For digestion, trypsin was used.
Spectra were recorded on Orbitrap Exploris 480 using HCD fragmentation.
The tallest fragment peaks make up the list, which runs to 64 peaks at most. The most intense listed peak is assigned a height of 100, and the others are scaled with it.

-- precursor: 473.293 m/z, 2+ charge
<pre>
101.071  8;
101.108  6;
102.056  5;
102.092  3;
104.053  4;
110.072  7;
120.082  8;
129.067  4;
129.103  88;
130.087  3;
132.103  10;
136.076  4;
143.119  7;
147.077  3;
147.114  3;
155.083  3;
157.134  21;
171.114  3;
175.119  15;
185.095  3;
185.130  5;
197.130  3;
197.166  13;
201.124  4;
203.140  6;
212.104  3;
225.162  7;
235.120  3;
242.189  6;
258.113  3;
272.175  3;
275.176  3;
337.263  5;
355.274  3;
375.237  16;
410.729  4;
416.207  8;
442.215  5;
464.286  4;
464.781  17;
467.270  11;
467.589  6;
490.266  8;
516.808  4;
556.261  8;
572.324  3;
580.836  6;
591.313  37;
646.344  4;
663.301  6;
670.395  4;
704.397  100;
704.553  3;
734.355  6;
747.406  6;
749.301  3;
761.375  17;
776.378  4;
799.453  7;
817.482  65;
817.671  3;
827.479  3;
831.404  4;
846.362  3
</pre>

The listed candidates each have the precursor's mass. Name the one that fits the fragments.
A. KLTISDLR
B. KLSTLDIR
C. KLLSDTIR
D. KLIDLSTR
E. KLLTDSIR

The peptide is KLLTDSIR (E).

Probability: 99%
Marked peaks: a1 = 101.108 | y1 = 175.119 | internal SI = 201.124 | b2-NH3 = 225.162 | b2 = 242.189 | b3-H2O = 337.263 | b3 = 355.274 | y3 = 375.237 | prec-H2O++ = 464.286 | prec-NH3++ = 464.781 | y4 = 490.266 | y5 = 591.313 | y6 = 704.397 | y7 = 817.482